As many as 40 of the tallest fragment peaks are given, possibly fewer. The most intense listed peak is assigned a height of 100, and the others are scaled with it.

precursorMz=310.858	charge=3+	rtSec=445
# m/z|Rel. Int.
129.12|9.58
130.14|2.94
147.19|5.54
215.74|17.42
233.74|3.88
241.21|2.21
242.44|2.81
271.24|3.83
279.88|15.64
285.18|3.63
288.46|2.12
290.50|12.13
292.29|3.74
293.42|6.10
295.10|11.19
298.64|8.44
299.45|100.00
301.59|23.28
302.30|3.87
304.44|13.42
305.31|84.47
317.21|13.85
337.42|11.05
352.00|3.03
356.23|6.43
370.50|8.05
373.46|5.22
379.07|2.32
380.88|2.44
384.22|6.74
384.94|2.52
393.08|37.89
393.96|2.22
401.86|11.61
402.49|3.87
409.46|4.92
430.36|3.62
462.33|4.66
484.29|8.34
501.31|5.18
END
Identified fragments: 129.12 = y1-H2O, 147.19 = y1, 215.74 = y4++, 241.21 = b2-NH3, 279.88 = y5++, 305.31 = precursor-H2O+++, 317.21 = y3, 337.42 = y6++, 356.23 = b3-NH3, 393.08 = b7++, 401.86 = y7++, 430.36 = y4, 501.31 = b4
Likeliest peptide: KEDKLGIK [99%]
Mods: none; Monoisotopic mass: 929.5546 Da; Explained intensity: 47%; Cleavages seen: 6 of 7; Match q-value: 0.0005; Residues whose order the peaks leave open: G6-I7

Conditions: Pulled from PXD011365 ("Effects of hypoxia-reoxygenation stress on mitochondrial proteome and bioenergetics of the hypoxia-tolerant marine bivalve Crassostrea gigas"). The sample is from Magallana gigas. Peptides were generated by digestion with trypsin. Note that fragmentation was by CID. Fragment m/z values are accurate only to about 0.5.